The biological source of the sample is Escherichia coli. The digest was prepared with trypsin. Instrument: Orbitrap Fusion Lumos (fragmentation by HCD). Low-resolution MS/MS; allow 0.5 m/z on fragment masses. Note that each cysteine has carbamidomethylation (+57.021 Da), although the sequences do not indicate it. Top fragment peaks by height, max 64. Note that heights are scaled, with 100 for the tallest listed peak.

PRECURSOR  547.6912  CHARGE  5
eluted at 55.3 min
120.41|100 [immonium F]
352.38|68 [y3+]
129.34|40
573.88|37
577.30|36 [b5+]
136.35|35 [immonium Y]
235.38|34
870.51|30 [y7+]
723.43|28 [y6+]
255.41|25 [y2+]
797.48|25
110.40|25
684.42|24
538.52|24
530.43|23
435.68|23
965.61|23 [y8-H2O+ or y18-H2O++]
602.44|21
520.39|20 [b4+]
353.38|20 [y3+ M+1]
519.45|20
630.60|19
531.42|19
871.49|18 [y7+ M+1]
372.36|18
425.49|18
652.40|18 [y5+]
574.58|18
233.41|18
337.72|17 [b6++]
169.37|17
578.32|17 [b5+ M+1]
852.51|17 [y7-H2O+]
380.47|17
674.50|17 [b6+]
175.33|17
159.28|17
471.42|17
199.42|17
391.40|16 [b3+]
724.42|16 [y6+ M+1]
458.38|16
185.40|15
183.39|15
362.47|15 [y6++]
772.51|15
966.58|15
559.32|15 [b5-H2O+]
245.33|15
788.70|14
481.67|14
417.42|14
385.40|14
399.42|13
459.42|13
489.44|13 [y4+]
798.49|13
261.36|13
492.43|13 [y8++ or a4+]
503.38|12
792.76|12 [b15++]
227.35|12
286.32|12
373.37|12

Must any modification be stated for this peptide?
No modification to report.

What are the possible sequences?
{"FKDEGPILFIHTGGAPALFAYHPHV": 0.99}

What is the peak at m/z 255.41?
Peak at m/z 255.41, assigned y2+: the last 2 residues (HV), charge 1+.